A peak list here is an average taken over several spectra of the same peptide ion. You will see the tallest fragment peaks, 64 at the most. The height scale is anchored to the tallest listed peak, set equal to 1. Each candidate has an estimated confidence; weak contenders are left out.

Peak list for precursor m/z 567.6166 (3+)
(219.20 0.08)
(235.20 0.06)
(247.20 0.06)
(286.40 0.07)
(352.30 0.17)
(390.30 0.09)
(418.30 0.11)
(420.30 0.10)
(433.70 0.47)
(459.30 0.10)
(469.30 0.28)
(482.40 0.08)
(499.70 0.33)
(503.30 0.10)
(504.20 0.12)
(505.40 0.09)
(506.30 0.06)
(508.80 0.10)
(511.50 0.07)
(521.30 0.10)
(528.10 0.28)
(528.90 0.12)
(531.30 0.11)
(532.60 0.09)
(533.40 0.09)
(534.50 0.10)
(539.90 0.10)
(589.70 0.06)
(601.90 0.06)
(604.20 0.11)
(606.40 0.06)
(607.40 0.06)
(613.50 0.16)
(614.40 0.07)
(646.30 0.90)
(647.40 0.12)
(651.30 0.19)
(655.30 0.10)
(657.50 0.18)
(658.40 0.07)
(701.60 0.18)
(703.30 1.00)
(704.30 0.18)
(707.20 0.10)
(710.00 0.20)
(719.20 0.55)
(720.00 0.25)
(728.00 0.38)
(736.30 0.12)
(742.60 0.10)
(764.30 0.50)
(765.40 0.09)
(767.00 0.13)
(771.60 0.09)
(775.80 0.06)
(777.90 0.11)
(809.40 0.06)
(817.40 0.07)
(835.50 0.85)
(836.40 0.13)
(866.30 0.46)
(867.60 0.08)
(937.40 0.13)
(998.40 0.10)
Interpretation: FVFAEGIAYGPEMAAK
Confidence in the match: highly likely
Could also be: -
PTMs: none; Theoretical neutral mass: 1699.8280 Da; Cleavages seen: 8 of 15; Source protein: FMN-dependent NADH:quinone oxidoreductase (azoR, P41407); Protein positions: 171-186; Species: Escherichia coli; Order not shown by the fragments: F1-V2, F3-G6, P11-E12, M13-A14, A15-K16
Peaks accounted for:
(219.20 0.08) a2
(235.20 0.06) ?
(247.20 0.06) b2
(286.40 0.07) ?
(352.30 0.17) y7++
(390.30 0.09) ?
(418.30 0.11) b8++
(420.30 0.10) y4
(433.70 0.47) y8++
(459.30 0.10) ?
(469.30 0.28) y9++
(482.40 0.08) ?
(499.70 0.33) b9++
(503.30 0.10) ?
(504.20 0.12) ?
(505.40 0.09) ?
(506.30 0.06) ?
(508.80 0.10) ?
(511.50 0.07) ?
(521.30 0.10) ?
(528.10 0.28) ?
(528.90 0.12) ?
(531.30 0.11) ?
(532.60 0.09) ?
(533.40 0.09) ?
(534.50 0.10) ?
(539.90 0.10) ?
(589.70 0.06) ?
(601.90 0.06) ?
(604.20 0.11) ?
(606.40 0.06) ?
(607.40 0.06) ?
(613.50 0.16) ?
(614.40 0.07) ?
(646.30 0.90) y6
(647.40 0.12) y6 iso1
(651.30 0.19) b6
(655.30 0.10) ?
(657.50 0.18) ?
(658.40 0.07) ?
(701.60 0.18) ?
(703.30 1.00) y7
(704.30 0.18) y7 iso1
(707.20 0.10) ?
(710.00 0.20) ?
(719.20 0.55) ?
(720.00 0.25) ?
(728.00 0.38) y14++
(736.30 0.12) ?
(742.60 0.10) b14++
(764.30 0.50) b7
(765.40 0.09) b7 iso1
(767.00 0.13) ?
(771.60 0.09) ?
(775.80 0.06) ?
(777.90 0.11) ?
(809.40 0.06) ?
(817.40 0.07) b8-H2O
(835.50 0.85) b8
(836.40 0.13) b8 iso1
(866.30 0.46) y8
(867.60 0.08) ?
(937.40 0.13) y9
(998.40 0.10) b9

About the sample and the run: Sample: Escherichia coli. Fragmentation: CID. Fragment m/z values are accurate only to about 0.5.